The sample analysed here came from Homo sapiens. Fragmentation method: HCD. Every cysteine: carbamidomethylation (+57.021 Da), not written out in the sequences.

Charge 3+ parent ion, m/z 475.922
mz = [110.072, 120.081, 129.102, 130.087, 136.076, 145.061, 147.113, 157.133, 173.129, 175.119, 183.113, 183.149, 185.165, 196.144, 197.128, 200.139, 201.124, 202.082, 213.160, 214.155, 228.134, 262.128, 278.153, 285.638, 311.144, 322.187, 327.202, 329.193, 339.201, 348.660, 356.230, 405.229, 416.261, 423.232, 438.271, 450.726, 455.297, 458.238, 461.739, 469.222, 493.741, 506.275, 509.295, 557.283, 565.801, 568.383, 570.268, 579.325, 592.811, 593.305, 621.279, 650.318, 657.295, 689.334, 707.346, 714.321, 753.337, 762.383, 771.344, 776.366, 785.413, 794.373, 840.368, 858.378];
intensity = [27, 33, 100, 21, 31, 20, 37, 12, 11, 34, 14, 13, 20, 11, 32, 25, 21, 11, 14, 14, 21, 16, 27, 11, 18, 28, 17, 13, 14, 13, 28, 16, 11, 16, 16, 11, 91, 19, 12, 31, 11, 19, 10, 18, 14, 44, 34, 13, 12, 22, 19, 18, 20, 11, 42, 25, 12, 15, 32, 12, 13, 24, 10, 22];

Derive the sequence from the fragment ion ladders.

The precursor at m/z 475.922 with charge 3+ has a neutral mass of 1424.744 Da.

y series | from C-terminus | start H2O + H+ (19.018):
y1 175.119: +156.101 = R
y2 322.187: +147.068 = F
y3 469.222: +147.035 = M(+15.99)
y4 570.268: +101.046 = T
y5 657.295: +87.027 = S
y6 714.321: +57.026 = G
y7 771.344: +57.023 = G
y8 858.378: +87.034 = S
Intact peptide (MH+) less the final y ion: 567.37 = residues left unassigned

b series read N-terminus first; origin at a proton (1.007):
b(n) 356.230: +355.223 = residues left unassigned
b(n) 455.297: +99.067 = V
b(n) 568.383: +113.086 = L/I

Reading, N- to C-terminus: [gap 355.223]VLSGGSTM[Oxidation]FR (unresolved stretches are given as masses). Leu and Ile weigh the same, so both are written L.

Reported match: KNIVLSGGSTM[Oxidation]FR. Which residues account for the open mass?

355.223 Da is KNI, whose residues add up to 355.222.
Total: 1424.745 Da calculated, 1424.744 Da from the precursor.

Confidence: firm
Peak identities: 175.119 [y1], 322.187 [y2], 469.222 [y3], 570.268 [y4], 285.638 [y4^2], 657.295 [y5], 714.321 [y6], 771.344 [y7], 858.378 [y8], 356.230 [b3], 455.297 [b4], 568.383 [b5], 506.275 [y4-64], 593.305 [y5-64], 348.660 [y6-18^2], 707.346 [y7-64], 753.337 [y7-18], 794.373 [y8-64], 840.368 [y8-18], 339.201 [b3-17], 438.271 [b4-17], 202.082 [SGG internal], 327.202 [NIV internal], 120.081 [F immonium]